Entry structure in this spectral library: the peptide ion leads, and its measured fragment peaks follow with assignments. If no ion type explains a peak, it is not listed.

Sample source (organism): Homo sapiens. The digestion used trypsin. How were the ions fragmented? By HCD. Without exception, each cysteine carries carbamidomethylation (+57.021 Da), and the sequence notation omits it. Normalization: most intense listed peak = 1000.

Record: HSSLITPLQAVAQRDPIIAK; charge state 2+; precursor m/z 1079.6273
moz 1734.035; rel 192; ion y16
moz 1620.957; rel 548; ion y15
moz 1617.882; rel 545; ion b15
moz 1519.903; rel 1000; ion y14
moz 1181.710; rel 157; ion y11
moz 1071.123; rel 645; ion prec-NH3(2+)
moz 1070.626; rel 412; ion prec-H2O(2+)
moz 1011.605; rel 277; ion y9
moz 1011.096; rel 151; ion y19(2+)
moz 1006.579; rel 273; ion b19(2+)
moz 971.559; rel 493; ion b18(2+) isotope
moz 971.054; rel 349; ion b18(2+)
moz 967.585; rel 182; ion y18(2+)
moz 914.510; rel 240; ion b17(2+)
moz 639.351; rel 529; ion b6
moz 621.340; rel 452; ion b6-H2O
moz 541.375; rel 973; ion y5
moz 538.302; rel 717; ion b5
moz 510.308; rel 251; ion a5
moz 425.217; rel 514; ion b4
moz 407.206; rel 239; ion b4-H2O
moz 397.222; rel 174; ion a4
moz 331.235; rel 208; ion y3
moz 312.132; rel 178; ion b3
moz 294.121; rel 152; ion b3-H2O
moz 225.100; rel 720; ion b2
moz 147.114; rel 268; ion y1
moz 129.103; rel 218; ion y1-H2O
moz 110.072; rel 860; ion imm(H)
How sure: confident, 99%

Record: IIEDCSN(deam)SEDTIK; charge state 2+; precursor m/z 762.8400
moz 1298.494; rel 330; ion y11
moz 1169.455; rel 205; ion y10
moz 1054.441; rel 135; ion y9
moz 894.396; rel 185; ion y8
moz 807.369; rel 322; ion y7
moz 692.345; rel 197; ion y6
moz 227.175; rel 209; ion b2
moz 199.181; rel 1000; ion a2
moz 147.113; rel 522; ion y1
moz 133.043; rel 122; ion imm(C(cam))
moz 130.086; rel 134; ion y1-NH3
moz 129.103; rel 982; ion y1-H2O
How sure: confident, 99%